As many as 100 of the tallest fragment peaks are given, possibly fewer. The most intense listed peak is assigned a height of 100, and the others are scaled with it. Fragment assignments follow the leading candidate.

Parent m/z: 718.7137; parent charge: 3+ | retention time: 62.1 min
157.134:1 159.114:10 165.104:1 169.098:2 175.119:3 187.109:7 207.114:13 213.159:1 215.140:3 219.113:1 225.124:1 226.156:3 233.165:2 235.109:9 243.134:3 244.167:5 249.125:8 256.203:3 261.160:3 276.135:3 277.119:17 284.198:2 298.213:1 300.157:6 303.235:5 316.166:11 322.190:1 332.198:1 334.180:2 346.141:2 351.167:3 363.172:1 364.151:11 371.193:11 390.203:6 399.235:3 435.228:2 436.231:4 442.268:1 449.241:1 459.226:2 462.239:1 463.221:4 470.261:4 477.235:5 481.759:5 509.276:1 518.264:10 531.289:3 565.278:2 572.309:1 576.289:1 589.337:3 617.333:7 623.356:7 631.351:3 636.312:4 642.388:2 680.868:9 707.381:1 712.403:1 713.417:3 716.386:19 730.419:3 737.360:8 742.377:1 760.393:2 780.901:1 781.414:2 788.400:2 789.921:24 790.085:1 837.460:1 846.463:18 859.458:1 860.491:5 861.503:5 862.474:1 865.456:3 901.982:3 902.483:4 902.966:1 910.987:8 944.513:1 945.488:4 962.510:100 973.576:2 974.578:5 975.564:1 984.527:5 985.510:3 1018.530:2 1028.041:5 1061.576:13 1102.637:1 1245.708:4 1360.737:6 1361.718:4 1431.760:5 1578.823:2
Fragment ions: y(8) (962.510), y(13)++ (789.921), y(12)++ (716.386), y(14)++ (846.463), FE internal (277.119), SF-CO internal (207.114), y(9) (1061.576), b(3)-H2O (316.166), ADK(+56.03) internal (371.193), SFE internal (364.151), FADK(+56.03) internal (518.264), a(2) (159.114), SF internal (235.109), y(11)++ (680.868), FE-CO internal (249.125), y(15)++ (910.987), y(6) (737.360), b(2) (187.109), y(10)++ (623.356), DK(+56.03) internal (300.157), FEL internal (390.203), y(11) (1360.737), y(17)++ (1028.041), y(8)++ (481.759), y(12) (1431.760), y(16)++ (984.527), SFEL internal (477.235), y(8)-NH3 (945.488), y(3) (436.231), y(5) (636.312), y(10) (1245.708), y(15)-NH3++ (902.483), b(4) (463.221), ADK(+56.03)V internal (470.261), PK internal (226.156), EL internal (243.134), K(+56.03)V-CO internal (256.203), y(15)-H2O++ (901.982), y(1) (175.119), y(9)++ (531.289), EL-CO internal (215.140), y(7) (865.456), LF internal (261.160), SFE-H2O internal (346.141), y(13) (1578.823), y(4) (565.278), LF-CO internal (233.165), a(4) (435.228), K(+56.03)V internal (284.198), b(2)-H2O (169.098), y(13)-NH3++ (781.414), b(3) (334.180), y(2) (322.190), y(8)-H2O (944.513), FA internal (219.113), y(14)-H2O++ (837.460), LFA internal (332.198), y(12)-H2O++ (707.381), EL-H2O internal (225.124)
Sequence: VSFELFADK(+56.03)VPKTAENFR [0.90]
Modifications: propionylation on K9
Calculated mass: 2153.1157 Da
Error: +1.7 ppm
Matched intensity: 82%
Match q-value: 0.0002
Taxon: Homo sapiens
Residues whose order the peaks leave open: none

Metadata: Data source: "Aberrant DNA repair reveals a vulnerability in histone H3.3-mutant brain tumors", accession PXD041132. This one is from Homo sapiens. Conditions of this sample: strain: U2OS; material: cells (histone gel bands from total extract). The digesting enzyme was trypsin. Fragment spectra were generated by HCD and measured on Q Exactive HF.